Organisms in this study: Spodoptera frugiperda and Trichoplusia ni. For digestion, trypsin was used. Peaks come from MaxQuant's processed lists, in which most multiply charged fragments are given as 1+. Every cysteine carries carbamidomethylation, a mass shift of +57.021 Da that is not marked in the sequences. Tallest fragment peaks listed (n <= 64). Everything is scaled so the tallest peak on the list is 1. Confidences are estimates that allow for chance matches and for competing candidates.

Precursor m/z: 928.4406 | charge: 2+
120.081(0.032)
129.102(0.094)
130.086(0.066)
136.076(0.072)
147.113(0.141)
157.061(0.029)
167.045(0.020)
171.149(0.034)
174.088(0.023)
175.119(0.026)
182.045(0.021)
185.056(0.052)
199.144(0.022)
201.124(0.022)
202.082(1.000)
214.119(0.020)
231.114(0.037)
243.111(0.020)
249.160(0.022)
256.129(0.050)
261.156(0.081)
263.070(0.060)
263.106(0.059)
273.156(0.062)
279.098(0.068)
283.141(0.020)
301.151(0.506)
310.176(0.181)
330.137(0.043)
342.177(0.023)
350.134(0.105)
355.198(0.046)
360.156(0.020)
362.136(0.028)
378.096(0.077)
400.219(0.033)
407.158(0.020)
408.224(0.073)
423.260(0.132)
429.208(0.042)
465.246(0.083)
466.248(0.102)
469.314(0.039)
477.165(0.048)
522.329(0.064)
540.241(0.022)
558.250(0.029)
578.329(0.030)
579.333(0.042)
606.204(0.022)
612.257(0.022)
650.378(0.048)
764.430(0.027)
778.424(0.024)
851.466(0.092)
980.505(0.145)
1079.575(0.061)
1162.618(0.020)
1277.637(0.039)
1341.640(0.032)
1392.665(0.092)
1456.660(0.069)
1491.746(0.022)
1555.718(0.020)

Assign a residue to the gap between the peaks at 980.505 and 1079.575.
Observed 99.070, residue mass 99.068, matched to valine (V).

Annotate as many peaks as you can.
y1 147.113
y2 310.176
y3 423.260
y4 522.329
y6 764.430
y7 851.466
y8 980.505
y9 1079.575
y11 1341.640
y12 1456.660
y13 1555.718
b2 202.082
b3 301.151
b4 400.219
y1-H2O 129.102
y1-NH3 130.086
y10-CH4SO 1162.618
y11-CH4SO 1277.637
y12-CH4SO 1392.665
b2-NH3 185.056
b3-H2O 283.141
b6-H2O 612.257
a2 174.088
a3 273.156
int. VV-CO 171.149
int. VV 199.144
int. NV 214.119
int. DM[Oxidation] 263.070
int. NQV 342.177
int. DM[Oxidation]V 362.136
int. DDM[Oxidation] 378.096
int. SNQV 429.208
int. VDDM[Oxidation] 477.165
imm. Y 136.076

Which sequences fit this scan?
{"SNVVDDM[Oxidation]VESNQVLYK": "near certain"}

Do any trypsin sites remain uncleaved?
Missed sites: 0.

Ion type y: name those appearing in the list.
y1, y2, y3, y4, y6, y7, y8, y9, y11, y12 and y13.